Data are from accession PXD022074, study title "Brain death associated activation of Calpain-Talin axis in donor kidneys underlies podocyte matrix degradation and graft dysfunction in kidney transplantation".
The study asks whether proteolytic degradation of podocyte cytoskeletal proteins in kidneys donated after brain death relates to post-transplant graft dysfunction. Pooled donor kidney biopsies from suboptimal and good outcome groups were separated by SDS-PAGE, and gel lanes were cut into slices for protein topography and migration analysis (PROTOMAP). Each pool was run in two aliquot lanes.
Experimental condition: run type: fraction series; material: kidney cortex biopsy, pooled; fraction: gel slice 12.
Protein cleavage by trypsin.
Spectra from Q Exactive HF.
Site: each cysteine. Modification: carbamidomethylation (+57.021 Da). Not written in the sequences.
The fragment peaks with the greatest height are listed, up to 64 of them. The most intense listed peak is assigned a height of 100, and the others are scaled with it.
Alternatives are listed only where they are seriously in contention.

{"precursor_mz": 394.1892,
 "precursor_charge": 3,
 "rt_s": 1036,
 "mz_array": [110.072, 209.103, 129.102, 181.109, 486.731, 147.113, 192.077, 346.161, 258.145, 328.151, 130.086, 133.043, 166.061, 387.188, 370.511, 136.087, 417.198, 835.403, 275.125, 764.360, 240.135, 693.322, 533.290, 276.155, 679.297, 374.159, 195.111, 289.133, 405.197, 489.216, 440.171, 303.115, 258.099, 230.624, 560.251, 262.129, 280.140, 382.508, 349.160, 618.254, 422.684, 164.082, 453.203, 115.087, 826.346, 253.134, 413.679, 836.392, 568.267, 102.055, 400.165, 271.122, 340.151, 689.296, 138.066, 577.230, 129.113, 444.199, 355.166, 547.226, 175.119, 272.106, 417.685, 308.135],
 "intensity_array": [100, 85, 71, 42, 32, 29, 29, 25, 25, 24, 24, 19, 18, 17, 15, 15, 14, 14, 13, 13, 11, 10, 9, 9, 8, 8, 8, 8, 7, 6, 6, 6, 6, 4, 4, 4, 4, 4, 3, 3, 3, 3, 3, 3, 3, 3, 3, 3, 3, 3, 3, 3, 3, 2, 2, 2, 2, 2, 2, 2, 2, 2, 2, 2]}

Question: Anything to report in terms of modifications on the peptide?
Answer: No modifications to list.

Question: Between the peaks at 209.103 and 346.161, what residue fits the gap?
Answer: The distance between the peaks is 137.058, which fits the residue mass of histidine (H), 137.059.

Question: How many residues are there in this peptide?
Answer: Residues: 10.

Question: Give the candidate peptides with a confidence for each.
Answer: AHHAACKEEK 0.99

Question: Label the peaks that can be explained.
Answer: 147.113 is y1; 276.155 is y2; 405.197 is y3; 533.290 is y4; 693.322 is y5; 764.360 is y6; 835.403 is y7; 486.731 is y8 2+; 370.511 is y9 3+; 209.103 is b2; 346.161 is b3; 417.198 is b4; 453.203 is b8 2+; 129.102 is y1-H2O; 130.086 is y1-NH3; 258.145 is y2-H2O; 387.188 is y3-H2O; 328.151 is b3-H2O; 444.199 is b8-H2O 2+; 181.109 is a2; 275.125 is int(HH); 280.140 is int(HAA); 289.133 is int(CK); 440.171 is int(HAAC); 102.055 is imm E; 110.072 is imm H; 133.043 is imm C(cam)